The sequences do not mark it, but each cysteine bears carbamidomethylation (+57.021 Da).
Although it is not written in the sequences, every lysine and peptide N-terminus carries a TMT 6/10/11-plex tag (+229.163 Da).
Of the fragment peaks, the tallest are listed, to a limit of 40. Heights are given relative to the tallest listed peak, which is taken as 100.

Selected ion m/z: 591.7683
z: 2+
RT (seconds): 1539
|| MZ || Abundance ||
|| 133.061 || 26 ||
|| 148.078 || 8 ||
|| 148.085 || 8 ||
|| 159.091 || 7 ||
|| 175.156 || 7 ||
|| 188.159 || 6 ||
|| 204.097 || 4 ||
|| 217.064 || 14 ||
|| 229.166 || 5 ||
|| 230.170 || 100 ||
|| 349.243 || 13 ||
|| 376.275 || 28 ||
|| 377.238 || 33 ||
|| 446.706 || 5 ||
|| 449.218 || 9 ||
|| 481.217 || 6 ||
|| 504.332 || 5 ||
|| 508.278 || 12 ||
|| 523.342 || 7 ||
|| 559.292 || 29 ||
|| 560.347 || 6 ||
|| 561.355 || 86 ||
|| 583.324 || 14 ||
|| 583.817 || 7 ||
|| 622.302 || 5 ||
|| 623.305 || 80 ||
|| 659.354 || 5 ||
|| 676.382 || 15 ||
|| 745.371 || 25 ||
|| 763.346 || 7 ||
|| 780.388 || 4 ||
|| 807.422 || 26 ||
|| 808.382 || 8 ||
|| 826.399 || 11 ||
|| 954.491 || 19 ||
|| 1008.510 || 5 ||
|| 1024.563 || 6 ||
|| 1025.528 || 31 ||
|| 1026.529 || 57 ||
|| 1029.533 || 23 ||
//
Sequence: DVDWM[Oxidation]SAN, probability 60%
Measured neutral mass: 1181.522 Da
Fragment matches: y1+ (133.061), immonium W (159.091), y2+ (204.097), tag ion (230.170), b3+ (559.292), b4+ (745.371)

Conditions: Sampled organism(s): Oceanidesulfovibrio marinus. Sample details: run type: fraction series; strain: CS1; material: cells. The peptides come from proteins digested with trypsin. Acquired on Q Exactive Plus with HCD.